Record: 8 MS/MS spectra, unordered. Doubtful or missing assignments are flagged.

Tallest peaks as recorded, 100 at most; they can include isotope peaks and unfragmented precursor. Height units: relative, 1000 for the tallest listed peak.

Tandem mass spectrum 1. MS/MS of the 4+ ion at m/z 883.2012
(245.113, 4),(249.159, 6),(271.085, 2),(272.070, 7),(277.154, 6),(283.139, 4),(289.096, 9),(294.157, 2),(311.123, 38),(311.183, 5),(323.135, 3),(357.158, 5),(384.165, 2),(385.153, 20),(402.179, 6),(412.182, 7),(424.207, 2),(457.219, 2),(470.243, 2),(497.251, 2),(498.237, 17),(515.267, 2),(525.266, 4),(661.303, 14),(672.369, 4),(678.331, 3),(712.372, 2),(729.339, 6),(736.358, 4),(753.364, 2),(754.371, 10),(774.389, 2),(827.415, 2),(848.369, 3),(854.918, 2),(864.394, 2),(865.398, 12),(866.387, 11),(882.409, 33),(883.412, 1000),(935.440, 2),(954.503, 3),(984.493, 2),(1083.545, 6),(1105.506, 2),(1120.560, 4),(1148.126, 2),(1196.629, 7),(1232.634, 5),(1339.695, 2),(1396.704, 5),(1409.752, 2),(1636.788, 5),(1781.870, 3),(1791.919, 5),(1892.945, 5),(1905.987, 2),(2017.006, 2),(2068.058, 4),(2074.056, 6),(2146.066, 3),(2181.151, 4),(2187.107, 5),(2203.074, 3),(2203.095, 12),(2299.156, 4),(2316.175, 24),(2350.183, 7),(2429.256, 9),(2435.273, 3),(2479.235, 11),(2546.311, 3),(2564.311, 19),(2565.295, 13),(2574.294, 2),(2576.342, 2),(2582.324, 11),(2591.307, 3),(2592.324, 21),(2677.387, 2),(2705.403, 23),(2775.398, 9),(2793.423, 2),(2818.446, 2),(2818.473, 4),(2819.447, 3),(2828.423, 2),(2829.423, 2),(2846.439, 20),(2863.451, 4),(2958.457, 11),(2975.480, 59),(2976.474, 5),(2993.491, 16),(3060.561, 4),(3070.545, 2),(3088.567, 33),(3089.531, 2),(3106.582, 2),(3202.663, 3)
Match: QC[+57.0215]ILYLGPRYGFGEAGKPKFGIEPNAELIYE
Confidence: probable
Also possible: none close
Modified residues: carbamidomethylation on C2
Elemental formula: C164H245N39O46S
Calculated mass: 3528.7752 Da
Intensity explained: 22%
Organism: Homo sapiens
Precursor neutral mass: 3528.776 Da
Order not fixed by the main ion series: Q1-C2, L6-E23, P24-N25, A26-E27, Y30-E31
Peak labels: int(LY-CO) = 249.16, b2-H2O = 271.09, b2-NH3 = 272.07, int(LY) = 277.15, int(PNA) = 283.14, b2 = 289.10, y2 = 311.12, int(GPR) = 311.18, b3-H2O = 384.17, b3-NH3 = 385.15, b3 = 402.18, int(EPNA) = 412.18, y3 = 424.21, b4-H2O = 497.25, b4-NH3 = 498.24, b4 = 515.27, int(PNAEL) = 525.27, b5-NH3 = 661.30, int(PKFGIE) = 672.37, b5 = 678.33, b13-H2O++ = 754.37, b6-NH3 = 774.39, b15-NH3++ = 854.92, b14-H2O = 1636.79, b17-H2O = 1892.95, b22-H2O = 2435.27, b23-H2O = 2564.31, b23-H2O 13C = 2565.30, b23 = 2582.32, b25-H2O = 2775.40, b25 = 2793.42, b26-H2O = 2846.44, b27-H2O = 2975.48, b27-H2O 13C = 2976.47, b27 = 2993.49, b28-H2O = 3088.57, b28-NH3 = 3089.53, b28 = 3106.58, b29-NH3 = 3202.66

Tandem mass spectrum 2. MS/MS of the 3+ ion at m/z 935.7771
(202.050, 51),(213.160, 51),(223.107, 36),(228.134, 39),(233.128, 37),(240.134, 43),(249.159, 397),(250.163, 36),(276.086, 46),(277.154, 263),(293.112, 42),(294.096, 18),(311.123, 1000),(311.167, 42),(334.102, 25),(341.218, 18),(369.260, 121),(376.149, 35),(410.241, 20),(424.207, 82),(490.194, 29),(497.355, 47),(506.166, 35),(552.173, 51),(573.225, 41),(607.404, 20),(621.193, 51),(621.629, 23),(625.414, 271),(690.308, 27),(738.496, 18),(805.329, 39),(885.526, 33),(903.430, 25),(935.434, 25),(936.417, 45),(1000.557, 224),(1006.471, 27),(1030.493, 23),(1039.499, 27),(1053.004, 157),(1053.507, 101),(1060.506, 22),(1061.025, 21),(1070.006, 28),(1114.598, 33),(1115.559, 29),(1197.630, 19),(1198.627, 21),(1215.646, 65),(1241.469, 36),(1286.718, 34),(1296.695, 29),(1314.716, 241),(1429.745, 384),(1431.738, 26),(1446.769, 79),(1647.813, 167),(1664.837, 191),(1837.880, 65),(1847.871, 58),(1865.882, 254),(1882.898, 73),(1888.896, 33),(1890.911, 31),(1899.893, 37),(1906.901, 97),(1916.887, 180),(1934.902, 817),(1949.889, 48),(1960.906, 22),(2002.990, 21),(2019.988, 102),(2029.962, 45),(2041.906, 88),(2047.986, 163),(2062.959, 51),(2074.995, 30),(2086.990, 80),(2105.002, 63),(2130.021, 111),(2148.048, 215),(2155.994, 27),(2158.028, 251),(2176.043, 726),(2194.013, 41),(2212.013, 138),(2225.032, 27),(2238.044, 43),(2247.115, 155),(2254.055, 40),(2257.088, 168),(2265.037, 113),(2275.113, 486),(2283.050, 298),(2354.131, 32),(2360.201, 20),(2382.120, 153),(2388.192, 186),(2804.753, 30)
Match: VIRKQPYDNT[+79.9663]VDWWC[+57.0215]LGAVLYE
Confidence: confident
Also possible: none close
Modified residues: phosphorylation on T10 and carbamidomethylation on C15
Elemental formula: C126H186N31O38PS
Calculated mass: 2804.3033 Da
Intensity explained: 27%
Organism: Homo sapiens
Precursor neutral mass: 2804.309 Da
Order not fixed by the main ion series: V1-I2, P6-Y7, T10-C15, L16-G17, Y21-E22
Peak labels: b2 = 213.16, int(GAV) = 228.13, y2-H2O = 293.11, y2 = 311.12, int(LGAV) = 341.22, b3 = 369.26, int(PYD) = 376.15, y3 = 424.21, int(PYDN) = 490.19, b4 = 497.36, b5-H2O = 607.40, b5 = 625.41, b7 = 885.53, b8 = 1000.56, b9 = 1114.60, b10-H3PO4 = 1197.63, b10-H3PO4 13C = 1198.63, b11-H3PO4 = 1296.70, b15 = 2041.91, b17 = 2212.01, b18-H2O = 2265.04, b18 = 2283.05, b19 = 2382.12

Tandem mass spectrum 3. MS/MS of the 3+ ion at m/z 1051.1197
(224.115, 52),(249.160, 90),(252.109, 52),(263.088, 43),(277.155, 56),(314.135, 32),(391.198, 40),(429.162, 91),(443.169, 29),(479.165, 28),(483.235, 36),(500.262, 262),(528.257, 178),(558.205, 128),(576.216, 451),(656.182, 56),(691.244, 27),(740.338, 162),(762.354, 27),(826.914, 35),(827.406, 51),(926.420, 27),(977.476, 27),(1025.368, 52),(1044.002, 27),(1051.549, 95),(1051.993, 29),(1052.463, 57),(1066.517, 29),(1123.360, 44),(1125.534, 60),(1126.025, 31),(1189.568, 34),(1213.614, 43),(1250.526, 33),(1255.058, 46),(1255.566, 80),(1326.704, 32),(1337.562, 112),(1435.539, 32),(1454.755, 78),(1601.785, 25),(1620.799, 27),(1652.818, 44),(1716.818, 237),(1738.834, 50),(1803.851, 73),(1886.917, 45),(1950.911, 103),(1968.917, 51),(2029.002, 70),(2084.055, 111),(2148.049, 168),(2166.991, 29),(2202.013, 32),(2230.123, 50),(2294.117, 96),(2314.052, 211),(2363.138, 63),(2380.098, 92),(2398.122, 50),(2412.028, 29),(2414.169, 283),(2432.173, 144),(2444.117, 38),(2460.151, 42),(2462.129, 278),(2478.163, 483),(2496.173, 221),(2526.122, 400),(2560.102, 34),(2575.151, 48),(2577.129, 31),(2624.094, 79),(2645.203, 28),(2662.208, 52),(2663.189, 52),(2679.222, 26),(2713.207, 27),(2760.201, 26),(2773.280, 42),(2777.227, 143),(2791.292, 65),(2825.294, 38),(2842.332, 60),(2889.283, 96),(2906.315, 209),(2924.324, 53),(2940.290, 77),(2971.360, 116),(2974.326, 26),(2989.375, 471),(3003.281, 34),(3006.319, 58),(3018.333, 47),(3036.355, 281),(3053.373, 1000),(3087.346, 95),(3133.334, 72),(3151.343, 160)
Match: LYNHPDVRAFLQM[+15.9949]DSPKHQS[+79.9663]DPSEDE
Confidence: probable
Also possible: none close
Modified residues: oxidation on M13 and phosphorylation on S20
Elemental formula: C131H196N37O50PS
Calculated mass: 3150.3390 Da
Intensity explained: 49%
Organism: Homo sapiens
Precursor neutral mass: 3150.337 Da
Order not fixed by the main ion series: L1-Y2, P5-D6, V7-F10, P16-K17, H18-Q19, S23-E24, D25-E26
Peak labels: int(NH-CO) = 224.12, a2 = 249.16, int(NH) = 252.11, y2 = 263.09, b2 = 277.16, int(PSE) = 314.14, b3 = 391.20, int(DPSE) = 429.16, y4 = 479.17, a4 = 500.26, b4 = 528.26, y5-H2O = 558.21, y5 = 576.22, y6 = 691.24, b6 = 740.34, y9 = 1123.36, b10 = 1213.61, y11-H3PO4 = 1250.53, b11 = 1326.70, y12-H3PO4 = 1337.56, y12 = 1435.54, b12 = 1454.76, b13 = 1601.79, b14-CH4SO = 1652.82, b14 = 1716.82, b15 = 1803.85, b17 = 2029.00, b18-H2O = 2148.05, b19-CH4SO = 2230.12, b19 = 2294.12, y20-H3PO4 = 2314.05, b20-H3PO4 = 2363.14, y20 = 2412.03, b21-H3PO4 = 2478.16, y22-H3PO4 = 2526.12, y22-CH4SO = 2560.10, y22 = 2624.09, y24-H3PO4 = 2777.23, b24-H3PO4 = 2791.29, b24 = 2889.28, b25-H3PO4 = 2906.32, y25-H3PO4 = 2940.29, p = 3151.34

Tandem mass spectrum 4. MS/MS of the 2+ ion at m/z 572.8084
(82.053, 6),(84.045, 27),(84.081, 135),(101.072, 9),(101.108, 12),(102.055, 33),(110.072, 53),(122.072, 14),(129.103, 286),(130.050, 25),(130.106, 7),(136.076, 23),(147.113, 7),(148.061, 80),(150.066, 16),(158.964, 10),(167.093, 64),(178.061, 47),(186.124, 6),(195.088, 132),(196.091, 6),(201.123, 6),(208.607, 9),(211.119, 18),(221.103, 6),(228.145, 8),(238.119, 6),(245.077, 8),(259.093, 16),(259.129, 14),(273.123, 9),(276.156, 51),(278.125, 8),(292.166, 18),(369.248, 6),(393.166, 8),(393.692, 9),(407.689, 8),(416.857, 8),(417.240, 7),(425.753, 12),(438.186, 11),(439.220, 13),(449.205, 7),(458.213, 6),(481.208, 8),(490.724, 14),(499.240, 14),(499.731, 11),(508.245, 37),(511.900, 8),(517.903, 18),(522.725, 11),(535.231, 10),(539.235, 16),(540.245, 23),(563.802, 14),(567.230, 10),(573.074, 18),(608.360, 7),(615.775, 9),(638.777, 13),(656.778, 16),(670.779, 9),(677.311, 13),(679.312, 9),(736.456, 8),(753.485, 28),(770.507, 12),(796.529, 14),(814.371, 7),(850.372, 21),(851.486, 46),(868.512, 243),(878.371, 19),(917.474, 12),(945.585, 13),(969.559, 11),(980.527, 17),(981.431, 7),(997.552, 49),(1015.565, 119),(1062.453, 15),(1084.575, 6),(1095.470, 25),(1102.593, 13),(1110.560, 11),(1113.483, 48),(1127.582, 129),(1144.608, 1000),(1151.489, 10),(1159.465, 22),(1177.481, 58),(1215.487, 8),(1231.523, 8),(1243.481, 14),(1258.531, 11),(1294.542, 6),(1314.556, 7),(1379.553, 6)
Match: not identified
Precursor neutral mass: 1143.602 Da

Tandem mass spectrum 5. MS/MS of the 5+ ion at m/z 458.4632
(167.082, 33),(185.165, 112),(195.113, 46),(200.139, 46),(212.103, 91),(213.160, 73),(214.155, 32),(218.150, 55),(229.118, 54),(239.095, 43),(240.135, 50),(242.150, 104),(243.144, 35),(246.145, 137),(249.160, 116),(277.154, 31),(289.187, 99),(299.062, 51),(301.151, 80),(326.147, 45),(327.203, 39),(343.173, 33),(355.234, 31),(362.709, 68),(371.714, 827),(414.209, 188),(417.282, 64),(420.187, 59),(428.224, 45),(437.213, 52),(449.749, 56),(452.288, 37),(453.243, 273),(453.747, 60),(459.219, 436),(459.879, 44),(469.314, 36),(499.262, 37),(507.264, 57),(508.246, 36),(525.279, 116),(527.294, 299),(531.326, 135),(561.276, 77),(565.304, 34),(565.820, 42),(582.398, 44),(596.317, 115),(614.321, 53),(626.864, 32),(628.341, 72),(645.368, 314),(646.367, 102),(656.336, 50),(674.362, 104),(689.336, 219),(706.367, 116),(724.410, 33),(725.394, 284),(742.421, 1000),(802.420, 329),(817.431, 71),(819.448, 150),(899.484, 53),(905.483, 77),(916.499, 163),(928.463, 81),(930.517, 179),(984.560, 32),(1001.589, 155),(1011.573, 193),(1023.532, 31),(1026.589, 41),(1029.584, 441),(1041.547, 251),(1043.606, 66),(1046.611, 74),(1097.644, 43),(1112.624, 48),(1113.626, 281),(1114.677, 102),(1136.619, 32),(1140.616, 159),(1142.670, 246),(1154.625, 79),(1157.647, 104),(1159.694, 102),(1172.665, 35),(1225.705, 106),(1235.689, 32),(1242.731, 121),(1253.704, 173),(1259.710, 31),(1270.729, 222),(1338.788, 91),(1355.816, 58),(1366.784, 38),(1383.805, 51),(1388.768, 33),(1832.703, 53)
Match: not identified
Precursor neutral mass: 2287.280 Da

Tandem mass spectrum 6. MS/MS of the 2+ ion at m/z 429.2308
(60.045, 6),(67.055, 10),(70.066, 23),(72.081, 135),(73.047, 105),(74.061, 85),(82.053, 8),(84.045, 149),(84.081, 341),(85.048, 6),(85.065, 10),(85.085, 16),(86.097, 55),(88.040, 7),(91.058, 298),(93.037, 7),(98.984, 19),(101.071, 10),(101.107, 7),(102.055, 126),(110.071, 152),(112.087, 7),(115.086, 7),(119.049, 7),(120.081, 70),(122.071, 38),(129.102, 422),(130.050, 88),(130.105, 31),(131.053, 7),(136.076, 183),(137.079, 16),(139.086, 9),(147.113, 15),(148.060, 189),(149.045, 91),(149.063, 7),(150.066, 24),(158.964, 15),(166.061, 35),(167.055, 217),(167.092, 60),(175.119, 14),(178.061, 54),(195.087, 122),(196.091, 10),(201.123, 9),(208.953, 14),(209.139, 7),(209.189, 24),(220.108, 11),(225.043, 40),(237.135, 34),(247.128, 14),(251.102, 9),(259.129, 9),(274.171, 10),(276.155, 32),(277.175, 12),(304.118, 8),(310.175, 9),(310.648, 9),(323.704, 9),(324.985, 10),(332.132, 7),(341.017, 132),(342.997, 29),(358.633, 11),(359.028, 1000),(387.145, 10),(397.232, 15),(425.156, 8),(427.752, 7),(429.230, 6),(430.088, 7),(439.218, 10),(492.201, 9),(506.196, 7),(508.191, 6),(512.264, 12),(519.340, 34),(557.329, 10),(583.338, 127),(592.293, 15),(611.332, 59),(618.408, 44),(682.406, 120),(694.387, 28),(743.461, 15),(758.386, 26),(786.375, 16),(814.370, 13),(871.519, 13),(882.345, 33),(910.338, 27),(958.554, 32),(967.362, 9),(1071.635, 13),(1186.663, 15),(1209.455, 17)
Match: VHKM[+15.9949]VVE
Confidence: probable
Also possible: none close
Modified residues: oxidation on M4
Elemental formula: C37H64N10O11S
Calculated mass: 856.4477 Da
Intensity explained: 28%
Organism: Homo sapiens
Precursor neutral mass: 856.447 Da
Order not fixed by the main ion series: K3-M4
Peak labels: imm. V = 72.08, imm. E-H2O = 84.05, imm. K-NH3 = 84.08, imm. E-H2O 13C = 85.05, imm. K-NH3 13C = 85.09, imm. K = 101.11, imm. E = 102.06, imm. H = 110.07, y1-H2O = 130.05, y1-H2O 13C = 131.05, y1 = 148.06, y1 13C = 149.06, a2 = 209.14, b2 = 237.14, y2 = 247.13, p-CH4SO++ = 397.23, p++ = 429.23, b4 = 512.26, y5-CH4SO = 557.33, a5 = 583.34, b5 = 611.33, y6-CH4SO = 694.39, y6 = 758.39

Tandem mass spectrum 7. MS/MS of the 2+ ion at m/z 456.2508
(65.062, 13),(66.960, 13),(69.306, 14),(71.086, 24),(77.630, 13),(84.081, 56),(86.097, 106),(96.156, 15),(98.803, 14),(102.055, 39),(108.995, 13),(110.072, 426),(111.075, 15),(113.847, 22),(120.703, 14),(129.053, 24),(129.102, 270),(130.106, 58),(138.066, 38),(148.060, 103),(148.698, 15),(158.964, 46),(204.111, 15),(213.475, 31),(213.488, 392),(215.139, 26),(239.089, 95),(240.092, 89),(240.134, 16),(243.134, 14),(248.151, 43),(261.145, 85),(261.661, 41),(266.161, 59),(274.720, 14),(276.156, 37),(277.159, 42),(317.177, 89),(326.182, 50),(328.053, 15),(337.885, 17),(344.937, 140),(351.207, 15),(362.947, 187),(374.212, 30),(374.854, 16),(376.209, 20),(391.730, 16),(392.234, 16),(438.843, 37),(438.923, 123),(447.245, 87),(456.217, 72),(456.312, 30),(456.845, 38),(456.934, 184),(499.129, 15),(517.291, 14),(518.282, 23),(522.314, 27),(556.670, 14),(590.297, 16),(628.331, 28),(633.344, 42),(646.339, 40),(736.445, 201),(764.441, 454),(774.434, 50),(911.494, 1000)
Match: HKQKELE
Confidence: probable
Also possible: none close
Modified residues: none
Elemental formula: C39H66N12O13
Calculated mass: 910.4872 Da
Intensity explained: 57%
Organism: Homo sapiens
Precursor neutral mass: 910.487 Da
Order not fixed by the main ion series: none
Peak labels: imm. K-NH3 = 84.08, imm. L/I = 86.10, imm. E = 102.06, imm. H = 110.07, imm. H 13C = 111.08, y1 = 148.06, y2-H2O = 243.13, b2-H2O = 248.15, y2 = 261.15, b4++ = 261.66, b2 = 266.16, b5-H2O++ = 317.18, b5++ = 326.18, b6-NH3++ = 374.21, b3-H2O = 376.21, p-H2O++ = 447.25, y4 = 518.28, b4 = 522.31, y5-H2O = 628.33, b5-H2O = 633.34, y5 = 646.34, a6 = 736.45, b6 = 764.44, y6 = 774.43, p = 911.49

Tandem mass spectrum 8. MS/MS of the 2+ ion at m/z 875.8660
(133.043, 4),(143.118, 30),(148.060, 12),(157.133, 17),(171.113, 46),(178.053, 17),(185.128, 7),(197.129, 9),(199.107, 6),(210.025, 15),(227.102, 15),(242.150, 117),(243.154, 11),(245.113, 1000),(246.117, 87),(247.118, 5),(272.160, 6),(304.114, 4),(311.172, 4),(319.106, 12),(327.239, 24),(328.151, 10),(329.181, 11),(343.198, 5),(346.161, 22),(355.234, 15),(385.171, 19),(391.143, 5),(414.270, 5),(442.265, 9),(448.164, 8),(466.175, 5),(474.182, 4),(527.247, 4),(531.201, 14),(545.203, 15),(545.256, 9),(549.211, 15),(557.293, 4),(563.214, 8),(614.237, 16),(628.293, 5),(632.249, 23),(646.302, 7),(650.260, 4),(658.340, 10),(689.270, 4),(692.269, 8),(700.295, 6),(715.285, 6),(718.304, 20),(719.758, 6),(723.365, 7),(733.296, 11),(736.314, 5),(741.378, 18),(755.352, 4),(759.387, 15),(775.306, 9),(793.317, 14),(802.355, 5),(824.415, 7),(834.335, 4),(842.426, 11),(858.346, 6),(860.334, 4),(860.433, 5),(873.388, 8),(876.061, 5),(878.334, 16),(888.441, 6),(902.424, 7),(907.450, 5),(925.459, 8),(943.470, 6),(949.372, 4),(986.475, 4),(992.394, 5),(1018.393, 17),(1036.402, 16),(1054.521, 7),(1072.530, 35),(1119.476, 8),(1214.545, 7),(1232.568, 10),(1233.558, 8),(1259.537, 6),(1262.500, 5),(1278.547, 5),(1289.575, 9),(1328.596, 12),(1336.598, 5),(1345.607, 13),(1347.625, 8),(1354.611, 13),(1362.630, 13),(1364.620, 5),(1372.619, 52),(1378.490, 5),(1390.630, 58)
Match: GIAISDTTTT[+79.9663]FC[+57.0215]GTPE
Confidence: likely
Also possible: GIAISDTTT[+79.9663]TFC[+57.0215]GTPE - unlikely; GIAISDTTTTFC[+57.0215]GT[+79.9663]PE - unlikely
The fragments leave the site open.
Organism: Homo sapiens
Precursor neutral mass: 1749.717 Da
Peak labels, taking the likeliest candidate: imm. C(cam) = 133.04, a2 = 143.12, y1 = 148.06, int(IA-CO) = 157.13, b2 = 171.11, int(IA) = 185.13, int(TP) = 199.11, y2-H2O = 227.10, b3 = 242.15, b3 13C = 243.15, y2 = 245.11, y2 13C = 246.12, y2 13C2 = 247.12, int(AIS) = 272.16, int(SDT) = 304.11, int(C[+57.0215]GT) = 319.11, a4 = 327.24, y3-H2O = 328.15, y3 = 346.16, b4 = 355.23, y4-H2O = 385.17, a5 = 414.27, b5 = 442.27, int(FC[+57.0215]GT) = 466.18, y5-H2O = 545.20, b6 = 557.29, y5 = 563.21, b7 = 658.34, y6-H2O = 692.27, b8-H2O = 741.38, b8 = 759.39, y7-H3PO4 = 793.32, b9-H2O = 842.43, b9 = 860.43, b10-H3PO4 = 943.47, y12-H2O = 1378.49

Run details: This one is from Homo sapiens. The study maps phosphorylation sites on recombinant human Sgk3 kinase purified from two expression hosts, insect Sf9 cells and human HEK 293T cells, to check stimulation loop, turn motif and hydrophobic motif phosphorylation. Each purified protein was digested with GluC and analysed by LC-MS/MS. The protease here was Glu-C. Instrument of acquisition: Q Exactive. Fragment m/z values are singly charged equivalents where a charge could be assigned, and as recorded otherwise.